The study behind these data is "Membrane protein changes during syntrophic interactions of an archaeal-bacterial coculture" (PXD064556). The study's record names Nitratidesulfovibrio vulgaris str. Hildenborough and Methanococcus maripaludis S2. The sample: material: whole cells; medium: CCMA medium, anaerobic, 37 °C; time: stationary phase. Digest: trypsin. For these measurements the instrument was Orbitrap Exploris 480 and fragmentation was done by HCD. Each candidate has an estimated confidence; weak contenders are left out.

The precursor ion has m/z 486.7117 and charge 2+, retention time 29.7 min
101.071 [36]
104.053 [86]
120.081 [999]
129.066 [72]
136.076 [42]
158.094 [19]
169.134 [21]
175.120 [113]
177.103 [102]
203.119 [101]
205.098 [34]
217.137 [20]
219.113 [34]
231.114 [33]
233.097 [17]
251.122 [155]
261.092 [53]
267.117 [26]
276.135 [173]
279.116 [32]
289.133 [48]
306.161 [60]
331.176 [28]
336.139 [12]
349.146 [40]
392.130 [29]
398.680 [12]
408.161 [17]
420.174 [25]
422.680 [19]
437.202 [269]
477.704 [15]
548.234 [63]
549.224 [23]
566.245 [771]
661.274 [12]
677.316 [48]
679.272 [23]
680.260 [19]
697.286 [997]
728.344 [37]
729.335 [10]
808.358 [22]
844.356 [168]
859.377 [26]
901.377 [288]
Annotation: 101.071 -> a2, 104.053 -> imm M, 120.081 -> imm F, 129.066 -> b2, 158.094 -> y1-NH3, 175.120 -> y1, 177.103 -> internal GF-CO, 205.098 -> internal GF, 233.097 -> internal ME-CO, 251.122 -> internal FM-CO, 261.092 -> internal ME, 276.135 -> b3, 279.116 -> internal FM, 289.133 -> y2-NH3, 306.161 -> y2, 336.139 -> internal GFM, 349.146 -> y5(2+), 392.130 -> internal MEM, 408.161 -> internal FME, 420.174 -> y3-NH3, 422.680 -> y6(2+), 437.202 -> y3, 477.704 -> prec-H2O(2+), 548.234 -> y4-H2O, 549.224 -> y4-NH3, 566.245 -> y4, 679.272 -> y5-H2O, 680.260 -> y5-NH3, 697.286 -> y5, 844.356 -> y6, 901.377 -> y7
Suggested sequence: AGFMEMMR
Confidence: 99%
PTMs: none | Formula: C40H65N11O11S3 | Calculated mass: 971.4027 Da | Mass error: +6.3 ppm | Intensity explained: 91% | Source protein: Phosphate-specific transport system accessory protein PhoU (phoU, Q72D45) | Location: 164-171 | Precursor neutral mass: 971.409 Da | Order not shown by the fragments: none